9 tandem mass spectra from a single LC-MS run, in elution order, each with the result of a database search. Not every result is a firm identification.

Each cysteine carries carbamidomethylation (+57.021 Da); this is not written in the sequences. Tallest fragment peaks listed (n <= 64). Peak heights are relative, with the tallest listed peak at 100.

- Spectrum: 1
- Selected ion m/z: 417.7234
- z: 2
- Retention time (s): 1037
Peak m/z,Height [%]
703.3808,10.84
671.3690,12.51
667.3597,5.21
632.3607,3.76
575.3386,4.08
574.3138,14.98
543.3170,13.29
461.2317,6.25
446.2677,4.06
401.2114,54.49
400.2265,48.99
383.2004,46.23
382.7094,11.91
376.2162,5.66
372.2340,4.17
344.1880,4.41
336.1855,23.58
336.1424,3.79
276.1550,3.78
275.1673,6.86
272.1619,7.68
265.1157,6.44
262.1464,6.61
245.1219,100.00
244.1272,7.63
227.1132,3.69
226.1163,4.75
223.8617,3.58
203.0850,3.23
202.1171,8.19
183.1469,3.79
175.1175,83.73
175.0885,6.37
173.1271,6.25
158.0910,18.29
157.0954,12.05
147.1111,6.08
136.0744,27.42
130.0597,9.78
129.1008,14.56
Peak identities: none made
Rank 1: no reliable match
Precursor neutral mass: 833.432 Da

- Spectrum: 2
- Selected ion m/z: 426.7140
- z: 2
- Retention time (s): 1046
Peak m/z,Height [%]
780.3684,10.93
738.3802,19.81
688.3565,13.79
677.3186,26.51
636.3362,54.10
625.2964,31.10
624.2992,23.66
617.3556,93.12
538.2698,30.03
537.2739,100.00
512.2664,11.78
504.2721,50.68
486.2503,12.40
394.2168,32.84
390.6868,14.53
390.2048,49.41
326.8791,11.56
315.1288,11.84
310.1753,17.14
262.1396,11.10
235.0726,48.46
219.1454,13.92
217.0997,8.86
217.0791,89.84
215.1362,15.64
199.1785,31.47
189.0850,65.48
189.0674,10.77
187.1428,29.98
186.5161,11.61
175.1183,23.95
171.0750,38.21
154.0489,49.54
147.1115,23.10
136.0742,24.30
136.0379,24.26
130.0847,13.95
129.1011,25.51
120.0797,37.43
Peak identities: none made
Rank 1: no reliable match
Precursor neutral mass: 851.413 Da

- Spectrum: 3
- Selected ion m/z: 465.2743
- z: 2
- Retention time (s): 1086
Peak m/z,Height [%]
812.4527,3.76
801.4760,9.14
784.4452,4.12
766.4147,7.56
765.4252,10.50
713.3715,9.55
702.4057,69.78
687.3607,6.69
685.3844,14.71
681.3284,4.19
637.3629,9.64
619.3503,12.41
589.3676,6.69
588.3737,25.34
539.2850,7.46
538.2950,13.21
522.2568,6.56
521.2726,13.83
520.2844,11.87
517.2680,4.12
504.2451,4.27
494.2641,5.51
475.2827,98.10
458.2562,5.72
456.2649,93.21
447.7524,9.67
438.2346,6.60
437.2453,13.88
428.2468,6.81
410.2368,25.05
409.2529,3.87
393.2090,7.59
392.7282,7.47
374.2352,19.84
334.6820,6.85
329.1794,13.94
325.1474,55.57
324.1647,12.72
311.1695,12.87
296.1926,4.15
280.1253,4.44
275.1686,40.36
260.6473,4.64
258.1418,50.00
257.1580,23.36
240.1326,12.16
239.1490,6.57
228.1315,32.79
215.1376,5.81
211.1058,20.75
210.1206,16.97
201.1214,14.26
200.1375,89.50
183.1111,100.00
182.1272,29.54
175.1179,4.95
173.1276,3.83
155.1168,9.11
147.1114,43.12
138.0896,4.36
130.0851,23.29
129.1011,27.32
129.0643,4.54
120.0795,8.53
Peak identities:
- y1, 147.1114
- y2, 275.1686
- y3, 374.2352
- y4, 475.2827
- y6, 702.4057
- y7, 801.4760
- b2, 228.1315
- y1-H2O, 129.1011
- y1-NH3, 130.0851
- y2-H2O, 257.1580
- y2-NH3, 258.1418
- y4-NH3, 458.2562
- y6-NH3, 685.3844
- y7-NH3, 784.4452
- y7-NH3++, 392.7282
- b2-H2O, 210.1206
- b2-NH3, 211.1058
- b3-H2O, 324.1647
- b3-NH3, 325.1474
- b4-H2O, 437.2453
- b4-NH3, 438.2346
- b5-H2O, 538.2950
- b6-H2O, 637.3629
- b7-H2O, 765.4252
- a2, 200.1375
- p-H2O++, 456.2649
- internal TV-CO, 173.1276
- internal TV-H2O, 183.1111
- internal TV, 201.1214
- internal IT, 215.1376
- internal NIT-H2O, 311.1695
- internal NIT, 329.1794
- internal VNIT, 428.2468
Rank 1: QVNITVQK (prob. 98%)
Monoisotopic mass: 928.5342 Da
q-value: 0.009
Source protein: Very-long-chain (3R)-3-hydroxyacyl-CoA dehydratase 3 (HACD3, Q9P035)
Residues: 77-84
Protein's organism: Homo sapiens
Precursor neutral mass: 928.534 Da

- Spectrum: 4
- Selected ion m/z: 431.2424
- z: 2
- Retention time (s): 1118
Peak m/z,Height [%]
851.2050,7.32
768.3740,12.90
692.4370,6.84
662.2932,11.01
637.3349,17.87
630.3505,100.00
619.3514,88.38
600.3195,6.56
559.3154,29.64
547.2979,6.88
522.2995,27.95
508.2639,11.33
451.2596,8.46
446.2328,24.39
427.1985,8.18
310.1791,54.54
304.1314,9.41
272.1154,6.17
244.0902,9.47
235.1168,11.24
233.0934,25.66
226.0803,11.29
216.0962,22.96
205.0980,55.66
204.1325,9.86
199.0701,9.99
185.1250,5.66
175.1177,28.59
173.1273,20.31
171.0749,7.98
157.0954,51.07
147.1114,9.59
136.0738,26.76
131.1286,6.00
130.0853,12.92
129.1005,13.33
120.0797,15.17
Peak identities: none made
Rank 1: none found
Precursor neutral mass: 860.470 Da

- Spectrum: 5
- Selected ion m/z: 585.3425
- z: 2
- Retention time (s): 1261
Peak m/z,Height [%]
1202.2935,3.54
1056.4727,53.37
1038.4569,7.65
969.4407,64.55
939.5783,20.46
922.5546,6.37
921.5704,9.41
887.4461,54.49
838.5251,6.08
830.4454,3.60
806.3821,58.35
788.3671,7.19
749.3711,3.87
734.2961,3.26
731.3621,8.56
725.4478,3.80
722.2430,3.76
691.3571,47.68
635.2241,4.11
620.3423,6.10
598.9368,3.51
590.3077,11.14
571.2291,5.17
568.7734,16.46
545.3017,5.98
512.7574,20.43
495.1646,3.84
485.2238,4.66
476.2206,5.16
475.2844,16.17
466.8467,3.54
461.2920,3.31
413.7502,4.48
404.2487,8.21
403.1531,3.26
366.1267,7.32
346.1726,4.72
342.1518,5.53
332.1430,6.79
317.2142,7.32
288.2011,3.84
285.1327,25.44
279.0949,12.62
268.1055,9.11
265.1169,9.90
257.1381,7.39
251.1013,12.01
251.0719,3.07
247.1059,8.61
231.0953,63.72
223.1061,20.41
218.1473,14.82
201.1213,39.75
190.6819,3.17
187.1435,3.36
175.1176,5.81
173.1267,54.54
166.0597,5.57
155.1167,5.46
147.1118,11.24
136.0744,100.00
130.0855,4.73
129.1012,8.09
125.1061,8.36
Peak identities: none made
Rank 1: unassigned
Precursor neutral mass: 1168.670 Da

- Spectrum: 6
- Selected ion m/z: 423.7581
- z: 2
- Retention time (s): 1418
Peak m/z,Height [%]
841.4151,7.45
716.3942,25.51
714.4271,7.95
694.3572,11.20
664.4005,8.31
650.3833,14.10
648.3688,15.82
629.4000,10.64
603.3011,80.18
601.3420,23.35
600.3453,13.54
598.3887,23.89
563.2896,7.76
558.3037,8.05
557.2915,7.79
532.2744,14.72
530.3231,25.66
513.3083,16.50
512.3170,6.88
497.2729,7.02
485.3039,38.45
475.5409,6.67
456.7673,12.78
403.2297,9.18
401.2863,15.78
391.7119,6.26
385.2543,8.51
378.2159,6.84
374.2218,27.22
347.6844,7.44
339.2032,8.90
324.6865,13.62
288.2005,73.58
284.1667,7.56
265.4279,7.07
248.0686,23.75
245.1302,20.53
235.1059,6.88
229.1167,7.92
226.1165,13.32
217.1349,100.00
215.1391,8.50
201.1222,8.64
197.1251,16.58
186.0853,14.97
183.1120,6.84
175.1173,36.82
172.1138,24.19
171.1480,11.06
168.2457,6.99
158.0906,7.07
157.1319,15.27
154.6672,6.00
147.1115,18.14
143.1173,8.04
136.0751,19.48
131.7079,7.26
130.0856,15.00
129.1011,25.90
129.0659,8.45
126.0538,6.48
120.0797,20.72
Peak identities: none made
Rank 1: unassigned
Precursor neutral mass: 845.502 Da

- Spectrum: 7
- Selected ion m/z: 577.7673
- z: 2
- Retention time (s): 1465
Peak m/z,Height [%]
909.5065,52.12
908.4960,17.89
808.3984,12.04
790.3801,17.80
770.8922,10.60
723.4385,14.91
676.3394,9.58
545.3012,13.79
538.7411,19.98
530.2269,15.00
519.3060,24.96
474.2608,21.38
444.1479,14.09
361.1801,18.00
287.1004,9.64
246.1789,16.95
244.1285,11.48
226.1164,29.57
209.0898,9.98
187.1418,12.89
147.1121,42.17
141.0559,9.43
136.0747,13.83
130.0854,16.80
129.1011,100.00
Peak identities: none made
Rank 1: no confident match
Precursor neutral mass: 1153.520 Da

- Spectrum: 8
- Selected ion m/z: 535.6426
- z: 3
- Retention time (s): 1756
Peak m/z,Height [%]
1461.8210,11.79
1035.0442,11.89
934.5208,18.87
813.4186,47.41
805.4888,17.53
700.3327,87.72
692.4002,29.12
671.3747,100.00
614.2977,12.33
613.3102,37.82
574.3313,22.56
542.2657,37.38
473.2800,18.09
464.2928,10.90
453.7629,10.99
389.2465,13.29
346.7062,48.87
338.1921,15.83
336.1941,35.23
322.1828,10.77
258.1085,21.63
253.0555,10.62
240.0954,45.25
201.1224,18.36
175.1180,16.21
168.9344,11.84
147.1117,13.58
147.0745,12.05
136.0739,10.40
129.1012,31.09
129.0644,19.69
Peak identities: none made
Rank 1: no peptide assigned
Precursor neutral mass: 1603.906 Da

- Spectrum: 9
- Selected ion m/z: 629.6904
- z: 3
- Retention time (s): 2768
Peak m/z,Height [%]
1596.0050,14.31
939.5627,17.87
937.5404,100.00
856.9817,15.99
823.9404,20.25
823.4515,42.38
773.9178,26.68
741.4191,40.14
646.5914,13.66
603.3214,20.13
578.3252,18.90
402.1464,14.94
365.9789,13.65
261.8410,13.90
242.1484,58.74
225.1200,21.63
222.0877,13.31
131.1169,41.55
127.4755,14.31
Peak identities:
- y7, 741.4191
- y9, 937.5404
- y11++, 603.3214
- y14++, 773.9178
- y15++, 823.4515
- b2, 242.1484
- b2-NH3, 225.1200
Rank 1: LQVVLEHMPVGPDAILR (prob. 90%)
Monoisotopic mass: 1886.0448 Da
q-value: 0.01
Source protein: Large proline-rich protein BAG6 (BAG6, P46379)
Residues: 922-938
Protein's organism: Homo sapiens
Precursor neutral mass: 1886.049 Da

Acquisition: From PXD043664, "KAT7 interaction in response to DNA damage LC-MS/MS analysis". This one is from Homo sapiens. Sample conditions: strain: HCT116; material: cells, KAT7 immunoprecipitate; extract: anti-KAT7 immunoprecipitation. Proteolytic enzyme: trypsin. Fragmentation: HCD; instrument: Orbitrap Exploris 480.